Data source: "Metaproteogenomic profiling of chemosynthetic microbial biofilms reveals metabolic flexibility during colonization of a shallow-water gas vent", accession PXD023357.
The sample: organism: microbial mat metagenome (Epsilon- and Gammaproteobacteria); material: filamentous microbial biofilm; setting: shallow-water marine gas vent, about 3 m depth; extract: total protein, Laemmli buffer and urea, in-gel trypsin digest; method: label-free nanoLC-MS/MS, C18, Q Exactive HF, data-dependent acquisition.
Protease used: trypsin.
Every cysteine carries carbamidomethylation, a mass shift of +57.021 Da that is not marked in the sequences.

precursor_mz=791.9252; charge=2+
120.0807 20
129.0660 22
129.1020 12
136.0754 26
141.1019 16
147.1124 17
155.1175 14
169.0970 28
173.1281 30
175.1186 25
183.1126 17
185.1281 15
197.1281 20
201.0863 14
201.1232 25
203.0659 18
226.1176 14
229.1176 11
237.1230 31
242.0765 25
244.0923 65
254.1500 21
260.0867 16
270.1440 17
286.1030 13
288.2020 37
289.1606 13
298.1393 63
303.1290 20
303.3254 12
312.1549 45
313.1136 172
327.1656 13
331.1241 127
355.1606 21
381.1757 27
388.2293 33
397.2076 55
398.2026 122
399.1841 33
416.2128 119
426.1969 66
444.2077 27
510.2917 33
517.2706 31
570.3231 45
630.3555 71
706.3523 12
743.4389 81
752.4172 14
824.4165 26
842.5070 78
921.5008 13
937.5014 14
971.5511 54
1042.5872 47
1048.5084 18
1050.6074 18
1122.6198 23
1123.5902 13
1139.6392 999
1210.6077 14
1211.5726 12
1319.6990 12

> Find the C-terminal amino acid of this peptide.
R = arginine.

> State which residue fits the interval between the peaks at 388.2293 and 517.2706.
Gap: 129.0413 | Match: glutamate (E) | Residue mass: 129.0426

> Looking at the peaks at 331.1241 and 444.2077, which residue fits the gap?
Taking the difference yields 113.0836, in agreement with leucine or isoleucine (L/I), residue mass 113.0841.

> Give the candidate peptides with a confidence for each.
{"AGDSIPAEVILEVNR": 0.99}

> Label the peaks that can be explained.
| m/z | ion |
|---|---|
| 129.0660 | b(2) |
| 141.1019 | PA-CO internal |
| 169.0970 | PA internal |
| 173.1281 | SI-CO internal |
| 175.1186 | y(1) |
| 183.1126 | SI-H2O internal |
| 201.0863 | AE internal |
| 201.1232 | SI internal |
| 203.0659 | DS internal |
| 229.1176 | EV internal |
| 242.0765 | GDS-H2O internal |
| 244.0923 | b(3) |
| 260.0867 | GDS internal |
| 289.1606 | y(2) |
| 298.1393 | PAE internal |
| 303.1290 | a(4) |
| 313.1136 | b(4)-H2O |
| 331.1241 | b(4) |
| 388.2293 | y(3) |
| 397.2076 | PAEV internal |
| 416.2128 | a(5) |
| 426.1969 | b(5)-H2O |
| 444.2077 | b(5) |
| 510.2917 | PAEVI internal |
| 517.2706 | y(4) |
| 570.3231 | y(10)++ |
| 630.3555 | y(5) |
| 743.4389 | y(6) |
| 842.5070 | y(7) |
| 971.5511 | y(8) |
| 1042.5872 | y(9) |
| 1122.6198 | y(10)-NH3 |
| 1139.6392 | y(10) |

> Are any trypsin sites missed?
No missed sites.